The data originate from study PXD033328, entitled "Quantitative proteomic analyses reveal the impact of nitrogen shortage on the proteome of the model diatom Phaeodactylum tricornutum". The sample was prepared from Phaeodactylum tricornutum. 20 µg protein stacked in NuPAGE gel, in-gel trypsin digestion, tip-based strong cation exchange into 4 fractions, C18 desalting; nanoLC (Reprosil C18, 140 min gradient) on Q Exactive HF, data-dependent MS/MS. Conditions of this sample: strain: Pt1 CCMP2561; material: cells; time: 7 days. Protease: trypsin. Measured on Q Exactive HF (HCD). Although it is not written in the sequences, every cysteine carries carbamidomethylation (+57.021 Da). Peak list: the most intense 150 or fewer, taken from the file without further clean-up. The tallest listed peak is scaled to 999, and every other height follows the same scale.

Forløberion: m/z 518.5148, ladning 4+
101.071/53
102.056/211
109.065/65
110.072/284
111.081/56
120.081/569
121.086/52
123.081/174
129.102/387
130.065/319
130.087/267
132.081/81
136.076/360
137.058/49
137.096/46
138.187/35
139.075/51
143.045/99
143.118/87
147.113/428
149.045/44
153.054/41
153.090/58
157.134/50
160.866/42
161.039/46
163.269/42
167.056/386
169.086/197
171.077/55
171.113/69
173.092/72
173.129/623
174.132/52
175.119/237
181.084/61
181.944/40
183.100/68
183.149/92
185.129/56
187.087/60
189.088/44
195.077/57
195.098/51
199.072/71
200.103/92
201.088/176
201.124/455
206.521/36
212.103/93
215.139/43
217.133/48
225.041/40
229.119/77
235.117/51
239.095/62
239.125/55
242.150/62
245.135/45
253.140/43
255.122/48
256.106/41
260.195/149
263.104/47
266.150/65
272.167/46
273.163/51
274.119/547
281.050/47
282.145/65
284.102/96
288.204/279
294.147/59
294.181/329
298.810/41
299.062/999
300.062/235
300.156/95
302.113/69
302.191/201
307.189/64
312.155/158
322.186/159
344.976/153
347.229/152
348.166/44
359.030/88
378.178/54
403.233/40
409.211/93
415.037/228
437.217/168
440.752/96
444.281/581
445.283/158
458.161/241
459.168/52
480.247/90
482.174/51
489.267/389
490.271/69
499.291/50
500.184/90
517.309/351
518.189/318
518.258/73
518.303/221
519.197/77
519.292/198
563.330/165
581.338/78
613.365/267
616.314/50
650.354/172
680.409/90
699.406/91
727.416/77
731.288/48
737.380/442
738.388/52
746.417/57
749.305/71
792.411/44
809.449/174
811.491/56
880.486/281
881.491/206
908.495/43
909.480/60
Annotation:
y1: 147.113
y2: 260.195
y3: 347.229
y4: 444.281
y5: 581.338
y6: 680.409
y7: 809.449
y8: 880.486
y8²⁺: 440.752
b2: 212.103
b7: 749.305
y1-H2O: 129.102
y1-NH3: 130.087
y5-H2O: 563.330
b2-NH3: 195.077
PTT-H2O internal: 282.145
PTT internal: 300.156
AEVH internal: 437.217
immonium E: 102.056
immonium H: 110.072
immonium Y: 136.076
y4 iso1: 445.283
y8 iso1: 881.491
Likeliest peptide: NPTTYDGLESIAEVHPSIK [99%]
PTMs: none
Monoisotopic mass: 2070.0269 Da
Error: +1.5 ppm
Matched intensity: 25%
Bonds covered: 10 of 18
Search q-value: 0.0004
Neutral mass: 2070.030 Da
Residues whose order the peaks leave open: N1-P2, T3-G7, L8-I11